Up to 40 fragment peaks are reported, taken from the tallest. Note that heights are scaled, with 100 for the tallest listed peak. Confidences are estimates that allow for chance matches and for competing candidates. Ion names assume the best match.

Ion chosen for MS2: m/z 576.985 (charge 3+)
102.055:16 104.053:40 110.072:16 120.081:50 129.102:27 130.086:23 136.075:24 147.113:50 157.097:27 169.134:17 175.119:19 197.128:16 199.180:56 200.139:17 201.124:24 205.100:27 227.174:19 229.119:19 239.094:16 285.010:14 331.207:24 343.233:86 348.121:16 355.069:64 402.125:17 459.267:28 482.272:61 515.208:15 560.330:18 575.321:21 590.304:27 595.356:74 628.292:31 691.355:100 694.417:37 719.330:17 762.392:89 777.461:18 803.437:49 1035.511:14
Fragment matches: 147.113 -> y1; 343.233 -> y3; 575.321 -> y5; 803.437 -> y7; 1035.511 -> y9; 482.272 -> b4; 595.356 -> b5; 694.417 -> b6; 129.102 -> y1-H2O; 130.086 -> y1-NH3; 175.119 -> b3-H2O++; 777.461 -> b7-H2O; 348.121 -> internal TMD; 104.053 -> imm. M
Interpretation: LRPDLVTMDITMPVK
Estimated probability: 99%
Other candidates: none
Modifications: none | Chemical formula: C76H133N19O22S2 | Calculated mass: 1727.9314 Da | Protein match: Protein CcdB (ccdB, P45709) | Precursor neutral mass: 1727.933 Da

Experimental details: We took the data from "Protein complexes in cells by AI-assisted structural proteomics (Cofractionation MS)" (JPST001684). The sample analysed here came from Bacillus subtilis subsp. subtilis str. 168. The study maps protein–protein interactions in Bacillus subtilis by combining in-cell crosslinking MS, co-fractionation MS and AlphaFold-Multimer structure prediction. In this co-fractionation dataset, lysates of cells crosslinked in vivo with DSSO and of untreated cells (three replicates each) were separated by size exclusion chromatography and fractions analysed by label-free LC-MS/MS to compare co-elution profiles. B. subtilis 168 cells crosslinked in cell with DSSO or untreated, lysed, native size-exclusion co-fractionation, trypsin digestion, C18 cleanup; label-free LC-MS/MS on Q Exactive HF with Ultimate 3000, 90 min gradient; MaxQuant peak lists. Experimental condition: strain: 168. Peptides were produced with trypsin as the protease.